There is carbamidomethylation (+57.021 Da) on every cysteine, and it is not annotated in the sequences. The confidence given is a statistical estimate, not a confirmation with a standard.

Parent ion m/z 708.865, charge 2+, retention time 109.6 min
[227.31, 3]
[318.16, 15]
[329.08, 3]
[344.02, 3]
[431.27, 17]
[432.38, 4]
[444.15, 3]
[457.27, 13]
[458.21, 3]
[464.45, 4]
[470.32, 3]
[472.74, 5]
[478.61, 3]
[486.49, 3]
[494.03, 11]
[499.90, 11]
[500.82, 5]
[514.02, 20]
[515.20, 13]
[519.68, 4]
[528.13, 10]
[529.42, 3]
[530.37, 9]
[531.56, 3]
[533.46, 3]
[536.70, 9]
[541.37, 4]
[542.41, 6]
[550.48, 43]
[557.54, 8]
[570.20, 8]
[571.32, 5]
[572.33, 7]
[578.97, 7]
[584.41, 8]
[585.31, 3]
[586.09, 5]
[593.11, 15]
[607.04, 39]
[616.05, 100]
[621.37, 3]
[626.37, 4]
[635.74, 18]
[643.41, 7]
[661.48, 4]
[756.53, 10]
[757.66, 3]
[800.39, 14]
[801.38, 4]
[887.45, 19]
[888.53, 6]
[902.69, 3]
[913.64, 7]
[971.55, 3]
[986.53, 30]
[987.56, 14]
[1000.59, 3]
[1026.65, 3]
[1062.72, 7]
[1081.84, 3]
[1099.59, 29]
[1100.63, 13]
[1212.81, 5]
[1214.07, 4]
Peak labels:
318.16 y3
431.27 y4
530.37 y5
661.48 y6
902.69 y8
1062.72 y9
616.05 y11 2+
515.20 b5
887.45 b8
986.53 b9
494.03 b9 2+
1099.59 b10
550.48 b10 2+
607.04 b11 2+ or y11-H2O 2+
756.53 b7 or y7-H2O
432.38 y4 iso1
531.56 y5 iso1
888.53 b8 iso1
987.56 b9 iso1
1100.63 b10 iso1
Peptide call: ADPACKLMVLLGE (firm, 99%)
Monoisotopic mass: 1415.7153 Da
Matched intensity: 60%
Bonds covered: 7 of 12
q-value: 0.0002
Taxon: Schizosaccharomyces pombe
Neutral mass: 1415.715 Da
Order taken from the database: A1-D2, P3-A4, K6-L7, L11-E13

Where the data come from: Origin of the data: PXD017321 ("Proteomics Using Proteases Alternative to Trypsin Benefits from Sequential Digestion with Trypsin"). Source species: Schizosaccharomyces pombe OY26. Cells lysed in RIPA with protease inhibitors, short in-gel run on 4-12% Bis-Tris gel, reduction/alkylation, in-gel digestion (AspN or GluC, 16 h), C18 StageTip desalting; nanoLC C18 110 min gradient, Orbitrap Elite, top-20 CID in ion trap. Proteins were proteolysed with Glu-C. MS instrument: LTQ Orbitrap Elite | fragmentation: CID. Fragment m/z values are accurate only to about 0.5.